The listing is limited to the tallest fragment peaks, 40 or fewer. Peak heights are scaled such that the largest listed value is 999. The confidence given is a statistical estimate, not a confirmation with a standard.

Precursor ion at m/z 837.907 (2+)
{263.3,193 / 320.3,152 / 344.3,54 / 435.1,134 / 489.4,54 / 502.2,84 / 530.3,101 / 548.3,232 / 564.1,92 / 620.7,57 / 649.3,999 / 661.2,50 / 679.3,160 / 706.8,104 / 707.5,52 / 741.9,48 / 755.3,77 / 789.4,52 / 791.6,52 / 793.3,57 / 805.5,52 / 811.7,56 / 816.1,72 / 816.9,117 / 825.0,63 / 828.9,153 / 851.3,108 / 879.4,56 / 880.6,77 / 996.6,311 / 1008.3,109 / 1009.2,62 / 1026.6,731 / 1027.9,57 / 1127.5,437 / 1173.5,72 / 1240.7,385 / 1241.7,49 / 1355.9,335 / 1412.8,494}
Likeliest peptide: [TMT6plex]-NASFPSYMLDGPF - very high
Modified residues: a TMT 6/10/11-plex tag on the N-terminus
Monoisotopic mass: 1673.7962 Da
Matched intensity: 81%
Bonds covered: 8 of 12
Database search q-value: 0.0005
Measured neutral mass: 1673.799 Da
Peptide ends: one end was not made by the enzyme
Residues whose order the peaks leave open: A2-S3, P5-Y7, P12-F13
Fragment ions: 649.3 is b4, 1026.6 is y9, 1412.8 is b11, 1127.5 is b8, 1240.7 is b9, 1355.9 is b10, 996.6 is b7, 548.3 is y5, 263.3 is y2, 679.3 is y6, 828.9 is precursor-H2O(2+), 320.3 is y3, 435.1 is y4, 1008.3 is y9-H2O, 530.3 is y5-H2O, 502.2 is b3, 1173.5 is y10, 1009.2 is y9-H2O 13C, 344.3 is b1, 805.5 is a6, 661.2 is y6-H2O, 1241.7 is b9 13C

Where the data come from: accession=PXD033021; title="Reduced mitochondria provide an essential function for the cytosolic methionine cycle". The sample material stems from Paratrimastix pyriformis. The sample: material: cells; tmt channels: differential centrifugation subcellular fractions (LOPIT). Proteins were digested with trypsin. Instrument and fragmentation method: Orbitrap Fusion, CID. Fragment tolerance: 0.5 m/z.